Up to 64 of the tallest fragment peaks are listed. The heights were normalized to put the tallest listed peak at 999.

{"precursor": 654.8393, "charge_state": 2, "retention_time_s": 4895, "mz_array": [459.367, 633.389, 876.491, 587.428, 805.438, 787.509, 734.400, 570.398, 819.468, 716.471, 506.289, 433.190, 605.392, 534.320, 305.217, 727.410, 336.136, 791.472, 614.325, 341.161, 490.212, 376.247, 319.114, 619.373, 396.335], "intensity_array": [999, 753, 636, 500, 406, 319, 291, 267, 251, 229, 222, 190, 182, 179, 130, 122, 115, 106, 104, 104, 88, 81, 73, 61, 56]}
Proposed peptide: [TMTpro]-ATGVWGPWM, very strong, 99%
Modified residues: a TMTpro tag on the N-terminus; Monoisotopic mass: 1307.6657 Da; Precursor mass error: -1.3 ppm; Share of listed intensity explained: 42%; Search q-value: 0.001; Protein match: Arylsulfatase B (ARSB, P15848); Residues: 525-533; Order not shown by the fragments: T2-G3, W8-M9
Peak assignments: 336.136 y(2) | 433.190 y(3) | 490.212 y(4) | 376.247 b(1) | 534.320 b(3) | 633.389 b(4) | 819.468 b(5) | 876.491 b(6) | 605.392 a(4) | 791.472 a(5) | 341.161 int WGP

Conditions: The sample derives from Homo sapiens. Conditions of this sample: run type: fraction series; extract: whole proteome (no phospho-enrichment); tmt channels: vehicle (DMSO) or ALK inhibitor (AL1), monoculture or coculture with fibroblasts, 4 replicates each; fraction: 23. Protease: trypsin. For these measurements the instrument was Q Exactive.